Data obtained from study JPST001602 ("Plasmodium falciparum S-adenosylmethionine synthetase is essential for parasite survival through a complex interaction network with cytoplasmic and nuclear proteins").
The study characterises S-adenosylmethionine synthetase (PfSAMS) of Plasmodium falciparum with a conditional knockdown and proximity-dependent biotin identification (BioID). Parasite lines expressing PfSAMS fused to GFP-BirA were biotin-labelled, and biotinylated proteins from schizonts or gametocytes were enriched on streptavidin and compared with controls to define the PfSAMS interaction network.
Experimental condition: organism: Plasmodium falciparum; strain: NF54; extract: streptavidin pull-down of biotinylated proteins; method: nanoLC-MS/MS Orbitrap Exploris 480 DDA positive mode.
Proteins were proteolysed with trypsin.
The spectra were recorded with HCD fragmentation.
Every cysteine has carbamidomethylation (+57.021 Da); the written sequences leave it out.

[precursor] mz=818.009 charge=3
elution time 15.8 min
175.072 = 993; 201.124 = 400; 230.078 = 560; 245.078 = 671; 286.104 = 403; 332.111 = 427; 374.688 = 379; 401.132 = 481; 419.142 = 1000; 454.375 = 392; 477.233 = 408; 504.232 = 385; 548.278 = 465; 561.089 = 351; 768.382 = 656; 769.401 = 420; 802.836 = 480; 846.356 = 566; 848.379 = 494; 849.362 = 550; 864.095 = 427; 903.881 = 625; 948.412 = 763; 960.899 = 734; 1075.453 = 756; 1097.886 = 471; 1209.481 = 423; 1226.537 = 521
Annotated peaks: 419.142 b4; 175.072 b2; 960.899 y16^2+; 245.078 internal ED; 768.382 y6; 903.881 y15^2+; 846.356 y14^2+; 230.078 internal ND; 1226.537 y10; 401.132 b4-H2O; 802.836 y13^2+; 332.111 internal SED; 1209.481 y10-NH3; 477.233 y4; 286.104 b3-H2O
Hits:
  SSEDINDSSYQDNNDYKNESK (good, 90%)
PTMs: none | Elemental formula: C98H146N28O46 | Intensity explained: 59% | Neutral mass: 2451.005 Da | Order not shown by the fragments: E3-D4, S9-Q11, D12-D15, Y16-K17, N18-K21